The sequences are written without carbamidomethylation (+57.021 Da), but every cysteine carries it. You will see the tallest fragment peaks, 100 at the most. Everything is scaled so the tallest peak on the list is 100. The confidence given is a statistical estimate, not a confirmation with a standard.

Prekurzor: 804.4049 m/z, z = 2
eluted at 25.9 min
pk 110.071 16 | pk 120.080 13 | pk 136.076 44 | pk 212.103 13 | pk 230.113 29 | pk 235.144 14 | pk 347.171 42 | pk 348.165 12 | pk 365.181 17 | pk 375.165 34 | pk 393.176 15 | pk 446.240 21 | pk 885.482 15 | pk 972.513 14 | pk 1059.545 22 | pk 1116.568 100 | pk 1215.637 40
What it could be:
1. AGTYVGSSYLYLSAR (prob. 90%)
Modifications: none | Elemental formula: C73H110N18O23 | Theoretical neutral mass: 1606.7991 Da | Error: -2.4 ppm | Bond coverage: 6 of 14 | Precursor neutral mass: 1606.795 Da
Ions assigned: 136.076 -> imm. Y, 212.103 -> b(3)-H2O, 230.113 -> b(3), 365.181 -> a(4), 375.165 -> b(4)-H2O, 393.176 -> b(4), 885.482 -> y(7), 972.513 -> y(8), 1059.545 -> y(9), 1116.568 -> y(10), 1215.637 -> y(11)

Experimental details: Recorded for this sample: material: biological traces on historical clothing; extract: SDS-PAGE single band, trypsin digest. The protease used was trypsin. Acquisition was done on Orbitrap Astral.